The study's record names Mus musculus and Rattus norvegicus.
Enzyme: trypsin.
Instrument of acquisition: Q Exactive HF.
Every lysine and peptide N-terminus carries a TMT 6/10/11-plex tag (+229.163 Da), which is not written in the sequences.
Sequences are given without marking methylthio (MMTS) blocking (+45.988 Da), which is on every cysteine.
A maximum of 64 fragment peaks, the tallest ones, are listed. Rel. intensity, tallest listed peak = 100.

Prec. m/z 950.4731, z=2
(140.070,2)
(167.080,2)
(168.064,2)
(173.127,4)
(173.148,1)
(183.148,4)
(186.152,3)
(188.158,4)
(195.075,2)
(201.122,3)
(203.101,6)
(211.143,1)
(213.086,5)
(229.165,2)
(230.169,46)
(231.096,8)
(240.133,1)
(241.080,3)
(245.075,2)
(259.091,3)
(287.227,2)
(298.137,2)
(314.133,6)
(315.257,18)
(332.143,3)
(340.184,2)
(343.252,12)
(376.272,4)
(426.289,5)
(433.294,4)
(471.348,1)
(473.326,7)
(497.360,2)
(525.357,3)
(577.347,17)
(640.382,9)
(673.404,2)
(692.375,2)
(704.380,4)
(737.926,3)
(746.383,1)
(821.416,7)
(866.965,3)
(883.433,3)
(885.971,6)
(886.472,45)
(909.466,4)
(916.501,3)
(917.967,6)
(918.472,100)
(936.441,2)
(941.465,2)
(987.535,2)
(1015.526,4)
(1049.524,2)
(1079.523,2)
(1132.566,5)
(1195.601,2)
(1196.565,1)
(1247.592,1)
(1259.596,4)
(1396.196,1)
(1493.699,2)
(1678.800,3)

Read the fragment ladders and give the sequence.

The precursor ion at m/z 950.4731 carries charge 2+, so its neutral mass is 1898.932 Da.

Starting from water plus a proton (19.018), the y series reads from the C-terminus:
y1 376.272: +357.254 = K(+229.16)
y2 433.294: +57.022 = G
y4 577.347: +144.053 = maybe G + S; order not shown
y5 692.375: +115.028 = D
y6 821.416: +129.041 = E
y7 936.441: +115.025 = D
y8 1049.524: +113.083 = L/I
y9 1196.565: +147.041 = M(+15.99)
Last y ion to whole peptide (MH+): 703.37 = an unread stretch

The b series goes from the N-terminus, and its starting value is a proton (1.007):
b1 343.252: +342.245 = L/I with the terminal +229.16
b(n) 704.380: +361.128 = an unread stretch
b(n) 1079.523: +375.143 = an unread stretch

The steps fix L[361.128]M[Oxidation]LDED[144.053]GK, where a mass stands for residues that they leave open. I and L are not distinguished.

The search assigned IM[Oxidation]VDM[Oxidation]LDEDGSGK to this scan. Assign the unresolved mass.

The gap of 361.128 is M[Oxidation]VD, calculated 361.131.
The gap of 144.053 is GS, calculated 144.053.
The peptide's calculated mass is 1898.937 Da.

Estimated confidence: 99%
Ions assigned: precursor-CH4SO++ 918.472, intact tag 230.169, a1 315.257, y4 577.347, b1 343.252, b4-CH4SO 640.382, y6 821.416, y9-CH4SO 1132.566, b2-CH4SO 426.289, y2 433.294, b4 704.380, y1 376.272, b9-CH4SO 1259.596, b7-CH4SO 1015.526, b3-CH4SO 525.357, precursor-H2O++ 941.465, y12-CH4SO 1493.699, y5 692.375, y8 1049.524, y7 936.441, b7 1079.523, y9 1196.565, y10-CH4SO 1247.592